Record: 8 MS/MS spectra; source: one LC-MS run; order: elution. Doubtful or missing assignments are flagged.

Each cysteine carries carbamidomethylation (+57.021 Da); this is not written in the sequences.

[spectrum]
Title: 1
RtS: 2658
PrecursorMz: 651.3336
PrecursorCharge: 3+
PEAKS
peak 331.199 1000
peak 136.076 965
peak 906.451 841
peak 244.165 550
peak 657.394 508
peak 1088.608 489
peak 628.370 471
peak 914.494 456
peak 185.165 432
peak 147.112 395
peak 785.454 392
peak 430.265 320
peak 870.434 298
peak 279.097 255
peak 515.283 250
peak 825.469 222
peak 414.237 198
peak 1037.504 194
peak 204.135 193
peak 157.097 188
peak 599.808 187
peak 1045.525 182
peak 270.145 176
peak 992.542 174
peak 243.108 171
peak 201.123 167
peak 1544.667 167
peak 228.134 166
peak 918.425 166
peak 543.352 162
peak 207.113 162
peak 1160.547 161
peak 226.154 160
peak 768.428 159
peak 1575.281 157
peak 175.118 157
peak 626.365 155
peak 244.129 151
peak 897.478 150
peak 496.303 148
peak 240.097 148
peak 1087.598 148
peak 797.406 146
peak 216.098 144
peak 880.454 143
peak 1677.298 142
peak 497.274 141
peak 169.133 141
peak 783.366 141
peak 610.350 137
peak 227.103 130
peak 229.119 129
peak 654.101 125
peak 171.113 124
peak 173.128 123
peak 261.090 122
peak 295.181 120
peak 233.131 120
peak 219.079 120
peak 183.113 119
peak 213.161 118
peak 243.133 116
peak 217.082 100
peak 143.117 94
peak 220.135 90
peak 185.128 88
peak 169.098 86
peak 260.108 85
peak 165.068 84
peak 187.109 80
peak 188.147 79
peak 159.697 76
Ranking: {"KDGITLYDMEQNIVSPK picked at isotope +1": "99%"}
Fragment assignments: y3 331.199; immonium Y 136.076; b8 906.451; y2 244.165; y6 657.394; b6 628.370; y8 914.494; int(IV-CO) 185.165; y1 147.112; y7 785.454; y4 430.265; int(YD) 279.097; b5 515.283; b4 414.237; b9 1037.504; y3-H2O++ 157.097; y9 1045.525; int(QN) 243.108; int(NI) 228.134; y5 543.352; y10 1160.547; y2-H2O 226.154; y7-NH3 768.428; b2 244.129; y8-NH3 897.478; b5-H2O 497.274; b6-H2O 610.350; b2-NH3 227.103; int(GI) 171.113; int(ME) 261.090; int(IV) 213.161; int(GI-CO) 143.117; int(VS-H2O) 169.098; int(VS) 187.109

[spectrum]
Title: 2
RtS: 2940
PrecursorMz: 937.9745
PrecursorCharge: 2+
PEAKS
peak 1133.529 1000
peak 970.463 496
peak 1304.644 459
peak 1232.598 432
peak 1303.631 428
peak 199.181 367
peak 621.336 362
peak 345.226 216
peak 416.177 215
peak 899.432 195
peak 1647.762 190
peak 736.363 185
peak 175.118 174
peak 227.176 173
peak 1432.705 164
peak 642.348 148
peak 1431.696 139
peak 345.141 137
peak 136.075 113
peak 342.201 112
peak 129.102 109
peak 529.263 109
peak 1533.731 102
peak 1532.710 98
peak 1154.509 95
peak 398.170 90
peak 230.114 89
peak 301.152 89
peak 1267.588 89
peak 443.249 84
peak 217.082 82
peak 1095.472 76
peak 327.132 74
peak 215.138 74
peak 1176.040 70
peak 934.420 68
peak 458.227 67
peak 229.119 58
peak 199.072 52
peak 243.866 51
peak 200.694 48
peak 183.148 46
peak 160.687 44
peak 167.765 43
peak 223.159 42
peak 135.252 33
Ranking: {"LIDTQAVYAYDFEGIR picked at isotope +1": "99%"}
Fragment assignments: y9 1133.529; y8 970.463; y11 isotope 1304.644; y10 1232.598; y11 1303.631; a2 199.181; y5 621.336; y3 345.226; int(DTQA) 416.177; y7 899.432; y14 1647.762; y6 736.363; y1 175.118; b2 227.176; y12 isotope 1432.705; b6 642.348; y12 1431.696; int(DTQ) 345.141; immonium Y 136.075; b3 342.201; int(YAY) 398.170; int(TQ) 230.114; int(TQA) 301.152; b4 443.249; int(DT) 217.082; int(DTQ-H2O) 327.132; int(IDTQ) 458.227; int(ID) 229.119; int(DT-H2O) 199.072

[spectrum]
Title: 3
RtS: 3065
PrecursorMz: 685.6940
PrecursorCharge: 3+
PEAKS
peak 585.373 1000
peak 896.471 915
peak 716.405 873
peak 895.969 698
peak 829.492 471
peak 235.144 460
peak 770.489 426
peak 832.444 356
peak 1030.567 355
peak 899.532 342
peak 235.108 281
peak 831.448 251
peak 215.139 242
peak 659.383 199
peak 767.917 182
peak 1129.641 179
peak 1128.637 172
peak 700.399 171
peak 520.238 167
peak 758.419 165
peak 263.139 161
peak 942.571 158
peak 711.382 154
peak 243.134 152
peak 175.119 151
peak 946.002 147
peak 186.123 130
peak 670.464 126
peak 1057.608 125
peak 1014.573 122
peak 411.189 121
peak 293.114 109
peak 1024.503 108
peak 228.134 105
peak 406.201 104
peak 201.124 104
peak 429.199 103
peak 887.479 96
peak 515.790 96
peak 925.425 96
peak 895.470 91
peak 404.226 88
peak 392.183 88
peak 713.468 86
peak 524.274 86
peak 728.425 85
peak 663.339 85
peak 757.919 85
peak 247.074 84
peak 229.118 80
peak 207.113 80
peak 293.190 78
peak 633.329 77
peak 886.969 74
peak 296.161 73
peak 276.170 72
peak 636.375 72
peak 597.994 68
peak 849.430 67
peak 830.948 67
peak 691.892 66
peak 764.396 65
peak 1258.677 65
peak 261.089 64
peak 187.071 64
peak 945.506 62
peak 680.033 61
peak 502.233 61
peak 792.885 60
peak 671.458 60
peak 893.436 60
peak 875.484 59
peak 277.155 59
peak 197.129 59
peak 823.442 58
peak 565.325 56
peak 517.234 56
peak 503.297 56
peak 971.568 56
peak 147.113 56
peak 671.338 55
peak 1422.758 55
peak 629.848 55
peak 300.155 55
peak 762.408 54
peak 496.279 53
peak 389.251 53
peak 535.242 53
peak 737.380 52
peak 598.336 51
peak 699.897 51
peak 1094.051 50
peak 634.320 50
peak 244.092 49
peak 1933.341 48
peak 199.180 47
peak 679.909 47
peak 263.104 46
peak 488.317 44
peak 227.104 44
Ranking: {"DFKELYEVMEGKPVTIR picked at isotope +1": "99%"}
Fragment assignments: y5 585.373; y15++ 896.471; y7 770.489; y14++ 832.444; y9 1030.567; y8 899.532; a2 235.108; int(TI) 215.139; y13++ 767.917; y10 1129.641; b4 520.238; y12++ 711.382; int(EL) 243.134; y1 175.119; y3-H2O++ 186.123; int(YE) 293.114; b8 1024.503; int(ELY) 406.201; int(VT) 201.124; y15-H2O++ 887.479; y9++ 515.790; b7 925.425; int(YEV) 392.183; y6 713.468; int(EV) 229.118; y5++ 293.190; b5 633.329; int(FK) 276.170; y15+++ 597.994; y11 1258.677; int(ME) 261.089; int(EG) 187.071; b4-H2O 502.233; int(LY) 277.155; int(PV) 197.129; y14-H2O++ 823.442; y10++ 565.325; y11++ 629.848; y3 389.251; int(ELYE) 535.242; b2 263.104; y4 488.317

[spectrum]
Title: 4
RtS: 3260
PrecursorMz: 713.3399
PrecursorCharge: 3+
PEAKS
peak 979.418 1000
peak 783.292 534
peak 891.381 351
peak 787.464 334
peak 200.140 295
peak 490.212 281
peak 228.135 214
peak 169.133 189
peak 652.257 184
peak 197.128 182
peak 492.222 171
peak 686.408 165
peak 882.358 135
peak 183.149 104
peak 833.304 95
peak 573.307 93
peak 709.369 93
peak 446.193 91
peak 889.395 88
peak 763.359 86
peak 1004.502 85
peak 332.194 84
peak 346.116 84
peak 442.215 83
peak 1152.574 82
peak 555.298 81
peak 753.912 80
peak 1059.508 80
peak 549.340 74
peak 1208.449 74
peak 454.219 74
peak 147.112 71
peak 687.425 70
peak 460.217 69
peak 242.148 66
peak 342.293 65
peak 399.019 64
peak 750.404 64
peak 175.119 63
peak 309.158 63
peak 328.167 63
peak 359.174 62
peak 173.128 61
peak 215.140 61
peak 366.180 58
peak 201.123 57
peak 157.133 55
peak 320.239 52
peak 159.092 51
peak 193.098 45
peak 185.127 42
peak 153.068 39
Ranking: {"NIMTLLNDSGVPVMCCGQK picked at isotope +1": "99%"}
Fragment assignments: y8 979.418; y6 783.292; a2 200.140; y8++ 490.212; b2 228.135; int(VP-CO) 169.133; y5 652.257; int(VP) 197.128; y4 492.222; y7 882.358; b5 573.307; y3 332.194; int(CGQ) 346.116; b4-H2O 442.215; b5-H2O 555.298; b10 1059.508; y1 147.112; b4 460.217; int(PVM) 328.167; b3 359.174; int(TL) 215.140

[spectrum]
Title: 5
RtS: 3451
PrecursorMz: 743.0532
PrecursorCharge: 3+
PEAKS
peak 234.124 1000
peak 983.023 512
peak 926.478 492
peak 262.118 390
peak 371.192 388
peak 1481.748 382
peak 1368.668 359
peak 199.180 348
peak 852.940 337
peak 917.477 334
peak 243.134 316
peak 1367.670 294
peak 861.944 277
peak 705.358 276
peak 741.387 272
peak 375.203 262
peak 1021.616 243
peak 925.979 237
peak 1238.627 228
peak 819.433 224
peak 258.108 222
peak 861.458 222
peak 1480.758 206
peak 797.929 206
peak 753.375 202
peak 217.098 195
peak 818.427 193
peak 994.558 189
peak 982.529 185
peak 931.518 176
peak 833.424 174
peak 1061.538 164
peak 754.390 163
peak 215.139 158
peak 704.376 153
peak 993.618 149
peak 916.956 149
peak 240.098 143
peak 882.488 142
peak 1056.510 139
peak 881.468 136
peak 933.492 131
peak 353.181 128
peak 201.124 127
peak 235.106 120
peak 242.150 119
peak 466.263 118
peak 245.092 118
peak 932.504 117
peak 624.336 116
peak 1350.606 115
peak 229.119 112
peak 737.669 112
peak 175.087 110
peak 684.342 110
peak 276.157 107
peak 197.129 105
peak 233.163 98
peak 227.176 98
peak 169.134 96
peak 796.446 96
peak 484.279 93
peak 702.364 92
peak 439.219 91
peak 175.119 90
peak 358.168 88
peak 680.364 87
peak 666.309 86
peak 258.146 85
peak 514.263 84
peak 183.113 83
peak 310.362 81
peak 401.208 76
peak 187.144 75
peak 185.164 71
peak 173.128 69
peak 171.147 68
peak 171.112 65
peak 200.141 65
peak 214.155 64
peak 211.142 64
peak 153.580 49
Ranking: {"NFIEQIIEEDLKEGKYEK picked at isotope +2": "98%"}
Fragment assignments: a2 234.124; y16++ isotope 983.023; y15++ isotope 926.478; b2 262.118; int(IEQ) 371.192; y11 isotope 1368.668; y14-NH3++ 852.940; y11 1367.670; b3 375.203; y15++ 925.979; y10 1238.627; y14++ 861.458; y12 1480.758; y6 753.375; y8 994.558; y16++ 982.529; y15-H2O++ 916.956; y7 881.468; int(IEQ-H2O) 353.181; b2-NH3 245.092; y5 624.336; y11++ 684.342; y2 276.157; int(IEQI) 484.279; y3 439.219; y2-H2O 258.146

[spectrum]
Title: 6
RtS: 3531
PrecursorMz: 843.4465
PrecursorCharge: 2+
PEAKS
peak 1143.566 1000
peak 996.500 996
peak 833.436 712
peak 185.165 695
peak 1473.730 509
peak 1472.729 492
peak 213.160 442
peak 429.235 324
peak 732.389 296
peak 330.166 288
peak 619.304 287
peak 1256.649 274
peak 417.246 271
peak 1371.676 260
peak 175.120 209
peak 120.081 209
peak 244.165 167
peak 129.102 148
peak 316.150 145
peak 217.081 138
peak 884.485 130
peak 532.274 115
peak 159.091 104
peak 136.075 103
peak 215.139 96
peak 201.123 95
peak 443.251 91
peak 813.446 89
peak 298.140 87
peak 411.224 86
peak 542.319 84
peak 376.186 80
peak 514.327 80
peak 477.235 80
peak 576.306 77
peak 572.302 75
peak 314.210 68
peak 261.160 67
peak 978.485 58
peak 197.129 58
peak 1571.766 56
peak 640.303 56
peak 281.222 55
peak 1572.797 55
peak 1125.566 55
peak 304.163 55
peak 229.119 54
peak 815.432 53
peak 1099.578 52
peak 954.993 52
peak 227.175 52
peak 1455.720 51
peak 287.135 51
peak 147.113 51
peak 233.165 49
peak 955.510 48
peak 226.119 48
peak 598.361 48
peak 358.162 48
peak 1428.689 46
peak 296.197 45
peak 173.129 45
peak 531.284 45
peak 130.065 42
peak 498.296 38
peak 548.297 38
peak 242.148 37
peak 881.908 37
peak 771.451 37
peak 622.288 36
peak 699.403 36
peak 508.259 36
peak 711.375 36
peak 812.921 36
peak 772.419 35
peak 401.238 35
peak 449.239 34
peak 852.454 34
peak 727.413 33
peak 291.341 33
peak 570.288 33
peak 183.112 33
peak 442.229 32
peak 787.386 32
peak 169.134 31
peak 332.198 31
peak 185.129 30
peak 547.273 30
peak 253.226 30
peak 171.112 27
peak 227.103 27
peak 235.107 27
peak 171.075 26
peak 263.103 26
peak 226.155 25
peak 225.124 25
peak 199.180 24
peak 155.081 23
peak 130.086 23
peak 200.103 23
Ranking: {"IVTDLFYTISDIER picked at isotope +1": "99%"}
Fragment assignments: y9 1143.566; y8 996.500; y7 833.436; a2 185.165; y12 isotope 1473.730; y12 1472.729; b2 213.160; b4 429.235; y6 732.389; int(TDL) 330.166; y5 619.304; y10 1256.649; y3 417.246; y11 1371.676; y1 175.120; immonium F 120.081; int(VTD) 316.150; int(TD) 217.081; y4 532.274; immonium Y 136.075; int(TI) 215.139; int(VT) 201.123; int(VTD-H2O) 298.140; b4-H2O 411.224; b5 542.319; int(DLF) 376.186; a5 514.327; int(TDLF) 477.235; b3 314.210; int(LF) 261.160; y8-H2O 978.485; int(TI-H2O) 197.129; y9-H2O 1125.566; y2 304.163; int(DL) 229.119; y7-H2O 815.432; y12-NH3 1455.720; y2-NH3 287.135; int(LF-CO) 233.165; int(DIE) 358.162; b3-H2O 296.197; int(VT-CO) 173.129; a4 401.238; b7 852.454; int(VT-H2O) 183.112

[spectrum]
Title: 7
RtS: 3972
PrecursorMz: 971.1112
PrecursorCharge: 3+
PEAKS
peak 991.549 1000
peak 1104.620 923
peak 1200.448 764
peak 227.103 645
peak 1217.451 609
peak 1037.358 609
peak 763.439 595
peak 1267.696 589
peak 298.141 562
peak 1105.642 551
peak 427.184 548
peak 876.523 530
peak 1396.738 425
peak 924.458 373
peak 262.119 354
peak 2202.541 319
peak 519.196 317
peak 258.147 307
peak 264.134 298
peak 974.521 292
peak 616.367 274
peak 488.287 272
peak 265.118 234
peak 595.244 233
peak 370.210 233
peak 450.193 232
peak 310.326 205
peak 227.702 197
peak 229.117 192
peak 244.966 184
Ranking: {"QYFESHM(ox)DYPEAEYIDLFNLIEK picked at isotope +1": "75%", "QYFESH(ox)MDYPEAEYIDLFNLIEK picked at isotope +1": "10%"}
The site of the modification is ambiguous.
Fragment assignments (first sequence): y8 991.549; y9 1104.620; b9-NH3 1200.448; int(PE) 227.103; b9 1217.451; b8-NH3 1037.358; y6 763.439; y10 1267.696; int(PEA) 298.141; int(PEAE) 427.184; y7 876.523; y11 1396.738; int(FN) 262.119; b8-NH3++ 519.196; y2-H2O 258.147; a2 264.134; y8-NH3 974.521; y5 616.367; int(LFNL) 488.287; int(ID) 229.117

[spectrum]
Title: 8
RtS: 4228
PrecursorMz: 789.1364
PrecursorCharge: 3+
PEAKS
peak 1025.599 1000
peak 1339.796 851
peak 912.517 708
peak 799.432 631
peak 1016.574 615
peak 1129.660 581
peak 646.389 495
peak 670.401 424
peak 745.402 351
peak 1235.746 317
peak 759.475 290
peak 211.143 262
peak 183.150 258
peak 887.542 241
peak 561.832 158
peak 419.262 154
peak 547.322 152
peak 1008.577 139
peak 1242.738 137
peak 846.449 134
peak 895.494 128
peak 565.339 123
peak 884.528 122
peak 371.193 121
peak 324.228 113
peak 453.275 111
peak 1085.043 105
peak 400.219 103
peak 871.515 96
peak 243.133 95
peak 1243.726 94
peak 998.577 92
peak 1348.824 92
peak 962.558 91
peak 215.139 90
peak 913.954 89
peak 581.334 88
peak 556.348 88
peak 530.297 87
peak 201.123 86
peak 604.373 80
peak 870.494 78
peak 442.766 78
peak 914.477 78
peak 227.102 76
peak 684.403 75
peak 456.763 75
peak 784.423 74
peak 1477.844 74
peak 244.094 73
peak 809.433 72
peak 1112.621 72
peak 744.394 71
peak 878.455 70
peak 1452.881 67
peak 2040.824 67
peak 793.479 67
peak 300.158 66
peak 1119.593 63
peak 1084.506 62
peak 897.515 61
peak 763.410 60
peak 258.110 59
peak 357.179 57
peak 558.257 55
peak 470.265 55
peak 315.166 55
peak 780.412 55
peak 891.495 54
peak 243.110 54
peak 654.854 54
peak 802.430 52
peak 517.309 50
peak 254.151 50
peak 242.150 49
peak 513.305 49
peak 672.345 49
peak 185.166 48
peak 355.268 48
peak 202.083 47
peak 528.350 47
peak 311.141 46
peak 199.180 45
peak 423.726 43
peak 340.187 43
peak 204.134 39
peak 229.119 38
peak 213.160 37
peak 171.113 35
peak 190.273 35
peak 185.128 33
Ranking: {"KISNIQDILPILEQIVQSGKK picked at isotope +1": "99%"}
Fragment assignments: b9 1025.599; y12 1339.796; b8 912.517; b7 799.432; y9 1016.574; y10 1129.660; y6 646.389; y12++ 670.401; b11 1235.746; y7 759.475; int(LP) 211.143; int(LP-CO) 183.150; y8 887.542; b10++ 561.832; y4 419.262; y5 547.322; b9-NH3 1008.577; y11 1242.738; b8-NH3 895.494; y10++ 565.339; a8 884.528; int(LEQ) 371.193; int(ILP) 324.228; int(PILE) 453.275; b7++ 400.219; int(LE) 243.133; b12 1348.824; int(LE-CO) 215.139; int(PILEQ) 581.334; b5 556.348; y5-NH3 530.297; int(IS) 201.123; b6 684.403; b8++ 456.763; int(QD) 244.094; y13 1452.881; int(EQ) 258.110; int(IQD) 357.179; int(IQDI) 470.265; int(ISN) 315.166; int(IQ) 242.150; b9++ 513.305; int(IV-CO) 185.166; int(SN) 202.083; a5 528.350; int(DI) 229.119; int(IV) 213.160

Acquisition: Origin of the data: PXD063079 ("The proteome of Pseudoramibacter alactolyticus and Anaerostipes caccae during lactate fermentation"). The study's record names Anaerostipes caccae and Pseudoramibacter alactolyticus. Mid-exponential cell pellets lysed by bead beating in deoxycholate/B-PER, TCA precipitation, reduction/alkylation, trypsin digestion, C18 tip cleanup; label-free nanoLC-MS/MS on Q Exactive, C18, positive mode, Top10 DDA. Sample conditions: material: cells; time: mid-exponential phase. For digestion, trypsin was used. Acquisition: HCD on Q Exactive.